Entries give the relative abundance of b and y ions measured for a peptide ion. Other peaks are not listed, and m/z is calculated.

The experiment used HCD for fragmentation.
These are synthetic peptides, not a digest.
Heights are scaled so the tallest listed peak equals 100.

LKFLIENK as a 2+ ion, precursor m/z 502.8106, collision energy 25
147.113 3 y1
242.186 30 b2
261.156 13 y2
382.221 1 y6^2+
389.255 8 b3
390.198 7 y3
446.269 23 y7^2+
502.339 4 b4
615.423 3 b5
616.366 17 y5
744.465 4 b6
763.435 100 y6
858.508 1 b7
891.530 4 y7

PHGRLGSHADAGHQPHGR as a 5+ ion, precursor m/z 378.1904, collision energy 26
232.140 15 y2
233.630 26 y4^2+
235.119 13 b2
281.484 13 b8^3+
343.506 13 b10^3+
366.188 8 y6^2+
369.199 18 y3
394.699 9 y7^2+
421.723 19 b8^2+
430.218 11 y8^2+
442.873 7 y13^3+
466.252 100 y4
487.731 16 y9^2+
514.755 7 b10^2+
523.250 10 y10^2+
578.784 18 b12^2+
594.311 12 y5

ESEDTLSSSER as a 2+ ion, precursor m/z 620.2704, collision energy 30
175.119 12 y1
217.082 18 b2
346.124 5 b3
391.194 9 y3
478.226 29 y4
565.258 100 y5
678.342 45 y6
779.389 31 y7
894.416 32 y8
1023.459 17 y9

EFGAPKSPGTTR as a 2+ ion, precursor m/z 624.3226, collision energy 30
175.119 11 y1
277.118 4 b2
334.140 19 b3
405.177 8 b4
422.238 40 y8^2+
457.756 3 y9^2+
486.267 27 y10^2+
531.289 24 y5
559.801 27 y11^2+
618.321 27 y6
717.357 3 b7
746.416 25 y7
843.468 100 y8
971.527 11 y10

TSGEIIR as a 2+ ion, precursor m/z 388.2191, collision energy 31
175.119 25 y1
189.087 16 b2
246.108 1 b3
288.203 16 y2
337.695 1 y6^2+
375.151 1 b4
401.287 27 y3
530.330 18 y4
587.351 100 y5
674.383 50 y6

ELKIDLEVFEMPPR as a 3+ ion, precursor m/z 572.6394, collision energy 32
175.119 100 y1
185.116 10 y3^2+
243.134 4 b2
250.636 3 y4^2+
272.172 12 y2
369.224 63 y3
371.229 9 b3
500.265 68 y4
559.289 3 y9^2+
599.340 15 b5
629.308 62 y5
712.424 6 b6
776.376 49 y6
841.467 29 b7
875.444 6 y7
940.535 22 b8

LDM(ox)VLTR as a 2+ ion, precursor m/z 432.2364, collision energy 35
175.119 98 y1
229.118 41 b2
276.167 31 y2
318.181 13 y5^2+
375.694 8 y6^2+
376.154 37 b3
389.251 84 y3
488.319 90 y4
635.354 74 y5
689.354 14 b6
750.381 100 y6

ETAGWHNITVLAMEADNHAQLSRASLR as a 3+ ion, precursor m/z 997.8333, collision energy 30
175.119 25 y1
359.156 5 b4
545.235 5 b5
626.847 80 y11^2+
682.294 23 b6
719.879 21 y13^2+
796.337 17 b7
849.921 5 y15^2+
885.439 26 y16^2+
909.421 21 b8
941.981 33 y17^2+
991.515 21 y18^2+
1042.039 81 y19^2+
1098.581 49 y20^2+
1155.603 100 y21^2+
1224.132 78 y22^2+

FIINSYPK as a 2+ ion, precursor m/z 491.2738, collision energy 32
147.113 3 y1
244.166 57 y2
261.160 23 b2
361.198 1 y6^2+
374.244 1 b3
407.229 8 y3
494.261 9 y4
608.304 26 y5
721.388 100 y6
834.472 11 y7

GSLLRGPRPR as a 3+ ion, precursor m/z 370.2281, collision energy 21
145.061 87 b2
175.119 45 y1
258.145 16 b3
272.172 27 y2
291.677 100 y5^2+
419.256 33 b8^2+
426.270 51 y7^2+
467.783 36 b9^2+
482.812 79 y8^2+
526.328 15 y9^2+
527.330 23 b5